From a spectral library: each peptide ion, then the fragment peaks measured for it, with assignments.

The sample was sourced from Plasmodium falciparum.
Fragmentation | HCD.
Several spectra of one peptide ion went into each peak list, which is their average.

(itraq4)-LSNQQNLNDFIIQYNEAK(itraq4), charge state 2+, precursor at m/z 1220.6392
mz 291.22 intens 999 (y1)
mz 362.25 intens 839 (y2)
mz 587.33 intens 715 (b4)
mz 768.40 intens 620 (y5)
mz 829.43 intens 553 (b6)
mz 605.34 intens 548 (y4)
mz 145.11 intens 508 (tag ion)
mz 715.39 intens 491 (b5)
mz 896.46 intens 469 (y6)
mz 1009.55 intens 455 (y7)
mz 459.27 intens 409 (b3)
mz 879.44 intens 356 (y6-NH3)
mz 1171.58 intens 286 (b9)
mz 476.30 intens 279
mz 942.52 intens 275 (b7)
mz 258.19 intens 274 (b1)
mz 491.30 intens 247 (y3)
mz 473.29 intens 217 (y3-H2O)
mz 559.33 intens 182 (a4)
mz 588.32 intens 181 (b4 iso1)
mz 812.40 intens 180 (b6-NH3)
mz 1154.56 intens 178 (b9-NH3)
mz 604.35 intens 173
mz 230.20 intens 169 (a1)
mz 136.08 intens 168 (Imm-Y)
mz 110.07 intens 157
mz 1269.69 intens 152 (y9)
mz 175.12 intens 139
mz 1212.13 intens 137 (precursor-NH3^2)
mz 1122.63 intens 136 (y8)
mz 1318.65 intens 135 (b10)
mz 878.45 intens 119 (y6-H2O)
mz 687.39 intens 118 (a5)
mz 228.18 intens 114
mz 1056.56 intens 114 (b8)
mz 1301.62 intens 111 (b10-NH3)
mz 441.26 intens 99 (b3-H2O)
mz 145.11 intens 98
mz 242.15 intens 93 (int IQ)
mz 784.41 intens 89
mz 698.36 intens 88 (b5-NH3)
mz 377.15 intens 84 (int NDF)
mz 431.27 intens 83 (a3)
mz 345.23 intens 82 (b2)
mz 925.49 intens 71 (b7-NH3)
mz 1039.53 intens 68 (b8-NH3)
mz 129.10 intens 66
mz 490.23 intens 66 (int LNDF)
mz 1019.53 intens 65
mz 388.27 intens 64
mz 1203.61 intens 64
mz 992.53 intens 60
mz 568.24 intens 56
mz 354.14 intens 54
mz 914.52 intens 54 (a7)
mz 570.30 intens 53 (b4-NH3)
mz 228.13 intens 50 (int NL)
mz 244.09 intens 49 (int NE)
mz 201.12 intens 49
mz 156.08 intens 44
mz 230.08 intens 40 (int ND)
mz 1137.53 intens 36
mz 278.11 intens 35 (int YN)
mz 343.16 intens 35 (int LND)
mz 226.08 intens 33 (int NE-H2O)
mz 240.10 intens 32
mz 184.07 intens 30
mz 226.12 intens 29
mz 169.10 intens 20
Certainty: 0.99

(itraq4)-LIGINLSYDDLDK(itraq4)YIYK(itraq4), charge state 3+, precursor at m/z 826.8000
mz 291.21 intens 999 (y1)
mz 501.81 intens 906 (y5^2)
mz 454.28 intens 726 (y2)
mz 143.08 intens 492
mz 211.14 intens 485
mz 717.43 intens 452
mz 615.87 intens 400 (y7^2)
mz 641.07 intens 360
mz 505.35 intens 335
mz 145.11 intens 325 (tag ion)
mz 640.06 intens 303
mz 404.30 intens 284
mz 655.43 intens 272 (b5)
mz 428.30 intens 257 (b3)
mz 673.39 intens 246 (y8^2)
mz 567.36 intens 246 (y3)
mz 799.96 intens 245
mz 730.42 intens 226 (y4)
mz 242.15 intens 218
mz 228.13 intens 204
mz 110.07 intens 202
mz 541.38 intens 202 (b4)
mz 438.28 intens 200
mz 509.32 intens 192
mz 143.12 intens 190
mz 136.08 intens 175 (Imm-Y)
mz 777.95 intens 167
mz 610.30 intens 166
mz 129.10 intens 166
mz 756.44 intens 164
mz 578.36 intens 163
mz 296.16 intens 159
mz 559.33 intens 140 (y6^2)
mz 239.14 intens 139
mz 855.94 intens 139 (y11^2)
mz 813.42 intens 129
mz 660.38 intens 126
mz 513.39 intens 125 (a4)
mz 171.11 intens 122
mz 698.93 intens 121
mz 847.44 intens 120
mz 388.27 intens 120
mz 805.47 intens 120
mz 212.00 intens 116
mz 246.19 intens 115
mz 752.33 intens 115
mz 970.01 intens 113
mz 173.53 intens 111
mz 768.51 intens 111 (b6)
mz 472.29 intens 108
mz 240.10 intens 108
mz 370.21 intens 105
mz 183.11 intens 104
mz 501.32 intens 104 (int LDK(itraq4))
mz 998.53 intens 103
mz 823.37 intens 100
mz 129.07 intens 99
mz 530.97 intens 98
mz 285.16 intens 97 (int GIN)
mz 424.65 intens 97
mz 874.00 intens 96
mz 614.38 intens 96
mz 819.46 intens 96
mz 175.12 intens 95
mz 638.29 intens 93
mz 301.20 intens 92
mz 424.69 intens 90
mz 420.26 intens 89
mz 818.46 intens 88
mz 1054.56 intens 87 (y15^2)
mz 814.41 intens 86
mz 157.10 intens 86
mz 897.63 intens 85
mz 212.10 intens 85
mz 1257.00 intens 84
mz 223.11 intens 81
mz 667.38 intens 80
mz 821.46 intens 79
mz 557.98 intens 79
mz 1861.13 intens 79
mz 294.08 intens 78
mz 730.90 intens 78 (y9^2)
mz 155.12 intens 78
mz 613.88 intens 77
mz 830.51 intens 76
mz 817.94 intens 76
mz 211.11 intens 73
mz 245.13 intens 72
mz 169.13 intens 71
mz 912.49 intens 71 (y12^2)
mz 960.53 intens 71
mz 395.78 intens 71
mz 280.13 intens 70
mz 503.37 intens 70
mz 980.53 intens 70
mz 633.37 intens 70
mz 993.56 intens 70
mz 186.09 intens 70
mz 641.41 intens 69
mz 758.42 intens 69
Certainty: 0.99

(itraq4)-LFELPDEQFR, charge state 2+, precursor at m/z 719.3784
mz 791.37 intens 999 (y6)
mz 534.30 intens 883 (b3)
mz 579.29 intens 695 (y4)
mz 271.14 intens 532
mz 1180.56 intens 445 (y9)
mz 904.45 intens 392 (y7)
mz 1293.65 intens 389
mz 647.39 intens 338 (b4)
mz 145.11 intens 297 (tag ion)
mz 258.19 intens 249 (b1)
mz 214.12 intens 230
mz 1033.49 intens 218 (y8)
mz 156.08 intens 208
mz 175.12 intens 207 (y1)
mz 291.22 intens 191
mz 228.13 intens 170
mz 143.08 intens 168
mz 450.25 intens 155 (y3)
mz 513.35 intens 148
mz 414.28 intens 147
mz 370.21 intens 141
mz 230.20 intens 139 (a1)
mz 110.07 intens 135
mz 563.26 intens 129
mz 506.31 intens 127 (a3)
mz 662.33 intens 126
mz 145.11 intens 120
mz 876.53 intens 114
mz 774.34 intens 103 (y6-NH3)
mz 136.08 intens 102
mz 405.26 intens 95 (b2)
mz 1024.54 intens 95
mz 626.33 intens 95
mz 1193.64 intens 93
mz 348.24 intens 91
mz 319.14 intens 81
mz 470.19 intens 81 (int PDEQ)
mz 315.22 intens 77
mz 619.39 intens 73 (a4)
mz 305.16 intens 72 (y2-NH3)
mz 175.11 intens 69
mz 158.09 intens 67 (y1-NH3)
mz 299.17 intens 64
mz 694.31 intens 63 (y5)
mz 859.47 intens 63 (b6)
mz 213.09 intens 61 (int PD)
mz 447.24 intens 61
mz 342.13 intens 60 (int PDE)
mz 683.46 intens 56
mz 215.14 intens 54 (int EL-CO)
mz 655.33 intens 53
mz 404.30 intens 52
mz 1015.48 intens 50 (y8-H2O)
mz 200.14 intens 47
mz 171.11 intens 47
mz 322.19 intens 46 (y2)
mz 532.30 intens 45
mz 386.29 intens 44
mz 186.09 intens 44
mz 402.25 intens 43
mz 710.37 intens 42 (precursor-H2O^2)
mz 490.24 intens 40
mz 129.10 intens 40
mz 277.12 intens 39 (int FE)
mz 561.28 intens 34 (y4-H2O)
mz 996.50 intens 34
mz 639.32 intens 33
mz 396.19 intens 33 (y6^2)
mz 605.38 intens 31
mz 677.29 intens 30 (y5-NH3)
mz 299.21 intens 30
mz 143.10 intens 30
mz 271.18 intens 30
mz 169.13 intens 29
mz 228.18 intens 29
mz 869.46 intens 28
mz 617.26 intens 28 (int PDEQF)
mz 388.27 intens 27
mz 731.33 intens 27
mz 258.09 intens 26
mz 866.45 intens 26
mz 887.43 intens 26 (y7-NH3)
mz 390.20 intens 25 (int FEL)
mz 359.16 intens 25
mz 433.22 intens 25 (y3-NH3)
mz 301.20 intens 25
mz 183.11 intens 25
mz 143.12 intens 24
mz 183.15 intens 24
mz 578.30 intens 24
mz 325.19 intens 23
mz 185.09 intens 22 (int PD-CO)
mz 240.10 intens 22 (int EQ-H2O)
mz 197.13 intens 22
mz 245.08 intens 22 (int DE)
mz 157.10 intens 21
mz 243.13 intens 21 (int EL)
mz 209.10 intens 21
mz 258.11 intens 21 (int EQ)
mz 377.27 intens 21 (a2)
Certainty: 0.99

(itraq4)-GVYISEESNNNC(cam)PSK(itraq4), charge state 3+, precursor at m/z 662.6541
mz 475.30 intens 999 (y3)
mz 291.22 intens 796 (y1)
mz 464.26 intens 575 (b3)
mz 577.35 intens 366 (b4)
mz 378.25 intens 303 (y2)
mz 136.08 intens 296 (Imm-Y)
mz 229.09 intens 259 (int NN)
mz 212.07 intens 240
mz 405.26 intens 215
mz 145.11 intens 206 (tag ion)
mz 402.25 intens 205
mz 230.08 intens 201
mz 301.20 intens 195 (b2)
mz 110.07 intens 191
mz 404.30 intens 180
mz 635.33 intens 177 (y4)
mz 436.27 intens 150 (a3)
mz 793.43 intens 150 (b6)
mz 922.47 intens 139 (b7)
mz 129.10 intens 134
mz 487.24 intens 133
mz 102.06 intens 131 (Imm-E)
mz 664.38 intens 127 (b5)
mz 184.07 intens 124 (int SN-H2O)
mz 488.22 intens 120
mz 646.36 intens 116
mz 238.15 intens 113 (y3^2)
mz 343.14 intens 110 (int NNN)
mz 326.11 intens 105
mz 600.33 intens 99
mz 344.12 intens 95
mz 775.42 intens 94 (b6-H2O)
mz 549.35 intens 94 (a4)
mz 133.06 intens 93
mz 202.08 intens 91 (int SN)
mz 749.38 intens 89 (y5)
mz 147.11 intens 88
mz 228.18 intens 88
mz 309.08 intens 88
mz 228.14 intens 85
mz 273.21 intens 84 (a2)
mz 388.23 intens 84
mz 133.04 intens 83 (Imm-C(cam))
mz 199.07 intens 81 (int SE-H2O)
mz 216.10 intens 81
mz 175.12 intens 81
mz 185.06 intens 78
mz 217.08 intens 78 (int SE)
mz 200.14 intens 75
mz 327.10 intens 67
mz 195.04 intens 67
mz 259.15 intens 66
mz 130.09 intens 65
mz 101.07 intens 59
mz 601.31 intens 57
mz 299.10 intens 57
mz 244.09 intens 53
mz 167.05 intens 51
mz 202.13 intens 50 (b1)
mz 318.17 intens 49 (y4^2)
mz 132.08 intens 49
mz 226.08 intens 49
mz 171.08 intens 47
mz 281.09 intens 47
mz 1009.50 intens 47 (b8)
mz 863.42 intens 45 (y6)
mz 518.35 intens 44
mz 201.12 intens 44 (int IS)
mz 313.12 intens 43
mz 230.11 intens 43
mz 991.49 intens 43 (b8-H2O)
mz 243.11 intens 43
mz 457.29 intens 41 (y3-H2O)
mz 413.14 intens 39
mz 213.05 intens 37
mz 346.13 intens 37 (int SEE)
mz 473.29 intens 36
mz 201.10 intens 36 (int NN-CO)
mz 534.26 intens 35
mz 130.05 intens 35
mz 394.17 intens 35
mz 198.09 intens 35
mz 410.13 intens 34
mz 275.08 intens 33 (int NC(cam))
mz 104.05 intens 32
mz 183.11 intens 32 (int IS-H2O)
mz 173.13 intens 32 (int IS-CO)
mz 226.12 intens 32
mz 396.12 intens 31
mz 296.09 intens 31
mz 156.08 intens 31
mz 295.10 intens 29
mz 129.07 intens 29
mz 157.06 intens 28
mz 373.20 intens 28
mz 676.32 intens 27
mz 258.20 intens 26
mz 342.18 intens 26
mz 189.09 intens 26 (int SE-CO)
mz 211.08 intens 25
Certainty: 0.99

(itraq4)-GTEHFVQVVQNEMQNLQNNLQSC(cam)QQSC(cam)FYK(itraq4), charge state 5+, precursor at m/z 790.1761
mz 472.24 intens 999 (b7^2)
mz 521.78 intens 732 (b8^2)
mz 291.22 intens 561 (y1)
mz 454.28 intens 556 (y2)
mz 635.34 intens 520 (b10^2)
mz 756.88 intens 410 (b12^2)
mz 848.41 intens 410 (y5)
mz 601.35 intens 363 (y3)
mz 358.68 intens 296 (b5^2)
mz 569.28 intens 283 (b4)
mz 761.38 intens 274 (y4)
mz 571.31 intens 239 (b9^2)
mz 226.08 intens 236 (int NE-H2O)
mz 243.11 intens 233 (int QN)
mz 815.42 intens 231 (b6)
mz 716.35 intens 220 (b5)
mz 943.48 intens 218 (b7)
mz 408.21 intens 203 (b6^2)
mz 173.52 intens 196
mz 228.13 intens 185 (int VQ)
mz 243.13 intens 177
mz 692.36 intens 162 (b11^2)
mz 175.11 intens 162
mz 1042.55 intens 155 (b8)
mz 244.09 intens 153 (int NE)
mz 198.09 intens 151 (int QS-H2O)
mz 258.11 intens 150
mz 507.78 intens 149
mz 1141.62 intens 148 (b9)
mz 432.22 intens 145 (b3)
mz 216.10 intens 138 (int QS)
mz 507.32 intens 132
mz 342.18 intens 130 (int VQN)
mz 248.07 intens 130 (int SC(cam))
mz 133.04 intens 128 (Imm-C(cam))
mz 229.09 intens 128 (int NN)
mz 285.14 intens 127 (b4^2)
mz 372.15 intens 125 (int QNE)
mz 136.08 intens 125 (Imm-Y)
mz 356.19 intens 123 (int QNL)
mz 242.15 intens 123 (int LQ)
mz 200.14 intens 121 (int VQ-CO)
mz 184.07 intens 118
mz 340.13 intens 109
mz 289.10 intens 109 (int C(cam)Q)
mz 453.21 intens 102
mz 959.45 intens 97 (y6-NH3)
mz 181.06 intens 96
mz 748.37 intens 95 (b12-NH3^2)
mz 260.11 intens 92 (int MQ)
mz 458.24 intens 91
mz 943.95 intens 89
mz 394.21 intens 86
mz 470.24 intens 85 (int NLQN)
mz 976.47 intens 83 (y6)
mz 376.13 intens 82 (int QSC(cam))
mz 520.77 intens 82
mz 341.09 intens 82
mz 225.10 intens 80
mz 557.31 intens 76
mz 541.28 intens 72 (a4)
mz 212.07 intens 72
mz 339.17 intens 71
mz 416.73 intens 69
mz 197.13 intens 67
mz 425.21 intens 63
mz 471.74 intens 63
mz 325.15 intens 60
mz 355.12 intens 58
mz 240.10 intens 58
mz 375.13 intens 58 (int NEM)
mz 280.11 intens 57
mz 822.40 intens 56 (b13^2)
mz 294.15 intens 56
mz 327.13 intens 56
mz 504.92 intens 54
mz 357.15 intens 54 (int QNN)
mz 354.14 intens 54 (int QNE-H2O)
mz 504.19 intens 54 (int QSC(cam)Q)
mz 215.14 intens 54
mz 257.12 intens 53 (int QQ)
mz 742.89 intens 53
mz 178.06 intens 52
mz 357.12 intens 51 (int NEM-H2O)
mz 323.10 intens 48
mz 215.11 intens 47 (int QN-CO)
mz 183.11 intens 46
mz 756.38 intens 46
mz 479.73 intens 46 (y6-H2O^2)
mz 486.17 intens 45
mz 683.85 intens 45 (b11-NH3^2)
mz 286.13 intens 44
mz 808.39 intens 44
mz 243.08 intens 44
mz 957.45 intens 43
mz 311.17 intens 43
mz 225.12 intens 42
mz 667.32 intens 41
mz 731.32 intens 41 (y10-H2O^2)
mz 199.07 intens 39
Certainty: 0.99